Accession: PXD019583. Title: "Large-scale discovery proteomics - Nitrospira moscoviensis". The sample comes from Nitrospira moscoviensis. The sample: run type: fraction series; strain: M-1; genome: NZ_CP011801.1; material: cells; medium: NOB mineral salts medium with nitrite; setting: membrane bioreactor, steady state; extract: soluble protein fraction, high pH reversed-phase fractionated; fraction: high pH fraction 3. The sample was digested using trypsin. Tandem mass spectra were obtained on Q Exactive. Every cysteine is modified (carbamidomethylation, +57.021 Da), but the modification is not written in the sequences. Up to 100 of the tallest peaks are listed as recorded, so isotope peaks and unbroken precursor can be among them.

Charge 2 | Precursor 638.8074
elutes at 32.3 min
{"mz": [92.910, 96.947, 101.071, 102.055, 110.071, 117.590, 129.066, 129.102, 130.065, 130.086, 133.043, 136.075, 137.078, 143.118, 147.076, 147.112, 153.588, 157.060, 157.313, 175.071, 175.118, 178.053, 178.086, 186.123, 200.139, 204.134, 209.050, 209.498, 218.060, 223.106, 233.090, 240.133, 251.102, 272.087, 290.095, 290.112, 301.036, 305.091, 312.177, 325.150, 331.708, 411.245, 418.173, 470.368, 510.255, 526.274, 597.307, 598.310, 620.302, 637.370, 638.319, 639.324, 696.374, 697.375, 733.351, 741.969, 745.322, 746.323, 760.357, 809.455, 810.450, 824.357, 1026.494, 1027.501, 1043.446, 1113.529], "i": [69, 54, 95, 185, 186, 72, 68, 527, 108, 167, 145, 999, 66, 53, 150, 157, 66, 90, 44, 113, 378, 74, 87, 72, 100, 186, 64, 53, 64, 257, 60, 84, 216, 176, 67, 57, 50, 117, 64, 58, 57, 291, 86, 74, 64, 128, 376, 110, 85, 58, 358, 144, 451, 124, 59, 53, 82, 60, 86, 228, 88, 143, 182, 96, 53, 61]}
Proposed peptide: YSGCLVADVHR
Confidence: firm
Other contenders: none
Chemical formula: C54H85N17O17S; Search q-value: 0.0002; From protein: Fructose-1,6-bisphosphatase class 1 (fbp, A0A0K2GFZ5); Position in protein: 234-244; Protein's organism: Nitrospira moscoviensis; Precursor neutral mass: 1275.600 Da; Stretches of unproven order: G3-C4
Fragment ions:
ion	m/z
y1+	175.118
y2+	312.177
y3+	411.245
y4+	526.274
y5+	597.307
y6+	696.374
y7+	809.455
y10+	1113.529
b2+	251.102
b2-H2O+	233.090
b3-H2O+	290.112
a2+	223.106
internal GC	218.060
internal SGC	305.091
internal SGCL	418.173
imm H	110.071
imm C(cam)	133.043
imm Y	136.075
imm Y isotope	137.078
y5+ isotope	598.310
y6+ isotope	697.375